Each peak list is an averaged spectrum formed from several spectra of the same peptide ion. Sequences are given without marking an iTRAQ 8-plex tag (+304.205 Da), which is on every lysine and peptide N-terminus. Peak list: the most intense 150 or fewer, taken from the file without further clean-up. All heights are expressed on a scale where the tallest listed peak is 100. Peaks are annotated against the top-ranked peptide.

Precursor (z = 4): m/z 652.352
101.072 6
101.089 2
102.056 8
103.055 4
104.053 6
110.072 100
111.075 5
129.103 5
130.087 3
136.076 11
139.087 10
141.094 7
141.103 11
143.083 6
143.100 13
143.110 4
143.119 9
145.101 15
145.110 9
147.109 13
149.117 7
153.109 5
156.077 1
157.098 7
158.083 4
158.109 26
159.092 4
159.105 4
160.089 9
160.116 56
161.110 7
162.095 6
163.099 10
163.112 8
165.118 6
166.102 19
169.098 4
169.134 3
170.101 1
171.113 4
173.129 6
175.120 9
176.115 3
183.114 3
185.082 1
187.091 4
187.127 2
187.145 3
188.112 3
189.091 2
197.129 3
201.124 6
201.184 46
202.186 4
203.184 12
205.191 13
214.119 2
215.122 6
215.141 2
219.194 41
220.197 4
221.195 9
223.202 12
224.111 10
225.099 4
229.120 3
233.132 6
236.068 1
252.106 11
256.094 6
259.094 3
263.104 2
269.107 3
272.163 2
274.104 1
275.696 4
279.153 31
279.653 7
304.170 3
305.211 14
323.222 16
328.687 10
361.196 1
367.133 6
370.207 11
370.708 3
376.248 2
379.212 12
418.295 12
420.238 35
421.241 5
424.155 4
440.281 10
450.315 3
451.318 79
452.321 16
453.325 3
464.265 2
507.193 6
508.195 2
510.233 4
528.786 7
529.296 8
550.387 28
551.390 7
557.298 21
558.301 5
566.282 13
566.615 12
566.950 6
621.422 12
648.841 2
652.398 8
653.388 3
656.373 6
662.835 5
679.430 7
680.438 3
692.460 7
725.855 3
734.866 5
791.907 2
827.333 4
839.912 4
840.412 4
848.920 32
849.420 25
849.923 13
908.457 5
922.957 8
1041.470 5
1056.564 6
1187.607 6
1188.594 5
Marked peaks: 451.318 [y1], 550.387 [y2], 275.696 [y2++], 621.422 [y3], 692.460 [y4], 420.238 [b1], 557.298 [b2], 279.153 [b2++], 656.373 [b3], 328.687 [b3++], 379.212 [b4++], 464.265 [b6++], 1056.564 [b7], 528.786 [b7++], 1187.607 [b8], 662.835 [b9++], 734.866 [b11++], 848.920 [b13++], 566.282 [b13+++], 370.207 [b4-H2O++], 725.855 [b11-H2O++], 839.912 [b13-H2O++], 143.083 [internal AA], 143.119 [internal LG-CO], 171.113 [internal LG], 173.129 [internal VT-CO], 183.114 [internal VT-H2O], 187.145 [internal TL-CO], 197.129 [internal TL-H2O], 201.124 [internal VT], 214.119 [internal AAA], 215.141 [internal TL], 225.099 [internal HS], 229.120 [internal LD], 263.104 [internal DF], 269.107 [internal MH], 272.163 [internal TLG], 102.056 [imm(E)], 104.053 [imm(M)], 110.072 [imm(H)], 305.211 [whole tag], 111.075 [imm(H) iso1], 279.653 [b2++ iso1], 370.708 [b4-H2O++ iso1], 421.241 [b1 iso1], 452.321 [y1 iso1], 453.325 [y1 iso2], 529.296 [b7++ iso1], 551.390 [y2 iso1], 558.301 [b2 iso1], 566.615 [b13+++ iso1], 566.950 [b13+++ iso2], 840.412 [b13-H2O++ iso1], 849.420 [b13++ iso1], 849.923 [b13++ iso2], 1188.594 [b8 iso1]
Proposed peptides:
  DHVTLGEMHSGLDFAAAVK | 99%
Calculated mass: 2605.3784 Da
Bond coverage: 14 of 18
Protein match: Serine--tRNA ligase (serS, P0A8L1)
Residues: 138-156
Order not shown by the fragments: L5-G6, S10-G11, L12-D13, F14-A15

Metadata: The sample was obtained from Escherichia coli. For these spectra the fragmentation method was HCD.